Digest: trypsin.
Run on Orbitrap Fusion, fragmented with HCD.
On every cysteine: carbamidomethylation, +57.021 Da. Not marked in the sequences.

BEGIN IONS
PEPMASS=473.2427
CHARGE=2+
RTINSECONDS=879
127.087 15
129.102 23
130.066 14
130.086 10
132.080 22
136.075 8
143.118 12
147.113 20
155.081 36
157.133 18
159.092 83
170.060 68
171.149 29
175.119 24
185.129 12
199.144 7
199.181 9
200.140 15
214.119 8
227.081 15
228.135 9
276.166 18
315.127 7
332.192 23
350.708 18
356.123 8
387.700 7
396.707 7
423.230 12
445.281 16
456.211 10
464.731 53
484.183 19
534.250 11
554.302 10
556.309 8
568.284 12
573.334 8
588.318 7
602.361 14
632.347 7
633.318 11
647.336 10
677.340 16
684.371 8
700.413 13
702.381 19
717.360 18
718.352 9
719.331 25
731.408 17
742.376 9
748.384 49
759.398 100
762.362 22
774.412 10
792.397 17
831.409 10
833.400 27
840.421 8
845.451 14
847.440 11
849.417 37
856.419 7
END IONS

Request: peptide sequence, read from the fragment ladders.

Since the precursor at m/z 473.2427 has charge 2+, its neutral mass is 944.471 Da.

Start at 19.018 (water plus a proton) and follow the y series from the C-terminus:
y1 147.113: +128.095 = K
y3 332.192: +185.079 = a gap consistent with A + N, or G + Q
y4 445.281: +113.089 = L/I
y5 573.334: +128.053 = Q
y6 702.381: +129.047 = E
y7 759.398: +57.017 = G
Gap between the last y ion and the whole peptide (MH+): 186.08 = W

From these steps alone: WGEQL[185.079]K. L = Leu or Ile.

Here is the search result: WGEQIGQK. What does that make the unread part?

185.079 = GQ (calculated 185.080)
Whole peptide: calculated 944.472 Da, measured 944.471.

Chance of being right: 0.99
Fragment annotation:
129.10  y1-H2O
130.09  y1-NH3
147.11  y1
159.09  W immonium
315.13  int GEQ
332.19  y3
445.28  y4
464.73  precursor-NH3²⁺
484.18  b4-NH3
556.31  y5-NH3
573.33  y5
684.37  y6-H2O
702.38  y6
742.38  y7-NH3
759.40  y7